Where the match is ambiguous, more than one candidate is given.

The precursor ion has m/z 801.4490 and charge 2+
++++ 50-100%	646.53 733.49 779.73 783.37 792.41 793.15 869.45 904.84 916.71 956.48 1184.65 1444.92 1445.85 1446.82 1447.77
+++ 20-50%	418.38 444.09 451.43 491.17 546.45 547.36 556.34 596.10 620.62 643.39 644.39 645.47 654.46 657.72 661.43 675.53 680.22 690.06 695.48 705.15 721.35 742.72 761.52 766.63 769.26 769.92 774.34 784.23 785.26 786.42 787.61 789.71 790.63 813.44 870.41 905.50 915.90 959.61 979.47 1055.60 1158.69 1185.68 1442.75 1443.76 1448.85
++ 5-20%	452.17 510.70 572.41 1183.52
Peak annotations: 572.41 y5, 643.39 y6, 869.45 y8, 956.48 y9, 1055.60 y10, 1184.65 y11, 418.38 b1, 547.36 b2, 646.53 b3, 733.49 b4, 959.61 b6, 1158.69 b8, 792.41 precursor-H2O²⁺, 870.41 y8 isotope, 1185.68 y11 isotope
Leading candidate: [TMTpro]-LEVSPEAQPTAR - confident
Modifications: a TMTpro tag on the N-terminus | Molecular formula: C63[13C]7H117N17[15N]2O23 | Cleavages seen: 7 of 11 | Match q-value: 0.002 | Protein: Rab11 family-interacting protein 1 (RAB11FIP1, Q6WKZ4) | Location: 542-553 | Precursor neutral mass: 1600.883 Da | Residues the ladder does not order: P5-E6, P9-R12

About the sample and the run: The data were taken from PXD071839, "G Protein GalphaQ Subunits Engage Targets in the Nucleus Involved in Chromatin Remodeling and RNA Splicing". Sampled organism(s): Homo sapiens. Conditions of this sample: strain: HEK293A; material: cells; extract: streptavidin pulldown of biotinylated proteins; multiplexed conditions: Galphaq(Q209L)-TurboID, Galphaq(wild type)-TurboID, TurboID-CaaX control. Digestion protease: trypsin. Spectra were acquired by CID fragmentation; the instrument was Orbitrap Fusion. Fragments were measured at unit resolution, so match them within 0.5 m/z.